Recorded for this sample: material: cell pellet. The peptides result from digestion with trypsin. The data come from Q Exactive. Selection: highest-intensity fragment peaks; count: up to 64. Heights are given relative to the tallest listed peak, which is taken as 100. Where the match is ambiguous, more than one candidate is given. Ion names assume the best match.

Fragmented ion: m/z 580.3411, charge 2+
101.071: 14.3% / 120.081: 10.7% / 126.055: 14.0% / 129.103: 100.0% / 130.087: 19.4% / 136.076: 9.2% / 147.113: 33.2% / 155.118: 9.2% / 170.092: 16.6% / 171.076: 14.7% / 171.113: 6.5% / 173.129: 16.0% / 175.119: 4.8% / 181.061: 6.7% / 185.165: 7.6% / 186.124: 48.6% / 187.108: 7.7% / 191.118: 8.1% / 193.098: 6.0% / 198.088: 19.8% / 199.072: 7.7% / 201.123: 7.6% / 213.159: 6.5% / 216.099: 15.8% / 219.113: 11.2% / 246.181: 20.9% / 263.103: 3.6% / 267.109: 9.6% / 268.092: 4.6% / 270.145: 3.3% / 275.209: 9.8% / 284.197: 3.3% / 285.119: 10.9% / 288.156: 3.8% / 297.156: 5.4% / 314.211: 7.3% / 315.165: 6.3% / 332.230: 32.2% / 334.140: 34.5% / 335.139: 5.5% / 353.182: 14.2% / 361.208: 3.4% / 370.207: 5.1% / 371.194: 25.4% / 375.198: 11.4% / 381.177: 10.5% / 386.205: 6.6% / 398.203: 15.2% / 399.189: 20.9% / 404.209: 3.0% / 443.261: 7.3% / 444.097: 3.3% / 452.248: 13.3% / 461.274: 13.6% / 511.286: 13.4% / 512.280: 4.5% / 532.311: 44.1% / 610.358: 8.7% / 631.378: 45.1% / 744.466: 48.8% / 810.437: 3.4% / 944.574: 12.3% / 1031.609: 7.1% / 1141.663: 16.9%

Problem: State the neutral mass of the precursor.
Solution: M = (m/z − 1.00728) × 2 = 1158.668 Da.

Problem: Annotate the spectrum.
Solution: a1 at 101.071, y1-H2O at 129.103, y1-NH3 at 130.087, y1 at 147.113, int(VA) at 171.113, int(SI-CO) at 173.129, int(LV-CO) at 185.165, int(GK) at 186.124, b2-H2O at 198.088, b2-NH3 at 199.072, int(SI) at 201.123, int(LV) at 213.159, b2 at 216.099, int(SSI-H2O) at 270.145, y2 at 275.209, int(LVA) at 284.197, b3-H2O at 285.119, int(SSI) at 288.156, int(EGK-H2O) at 297.156, int(SIL) at 314.211, int(EGK) at 315.165, y3 at 332.230, int(AEGK) at 386.205, b4-H2O at 398.203, b4-NH3 at 399.189, y4-H2O at 443.261, y4 at 461.274, b5-H2O at 511.286, y5 at 532.311, b6-H2O at 610.358, y6 at 631.378, y7 at 744.466, b8-H2O at 810.437, y9 at 944.574, y10 at 1031.609

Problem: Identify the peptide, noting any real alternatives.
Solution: QSSILVAEGKK
Assignment confidence: 99%

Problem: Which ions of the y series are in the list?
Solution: y1, y2, y3, y4, y5, y6, y7, y9 and y10.

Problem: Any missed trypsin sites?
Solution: Count: 1. Location: after K10.

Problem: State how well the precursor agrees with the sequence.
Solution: The theoretical m/z is 580.3377, which gives an error of +5.9 ppm.

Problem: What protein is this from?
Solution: Protein QmcA (HMPREF9195_01783, A0AA87TEC0, Treponema medium), residues 193 to 203.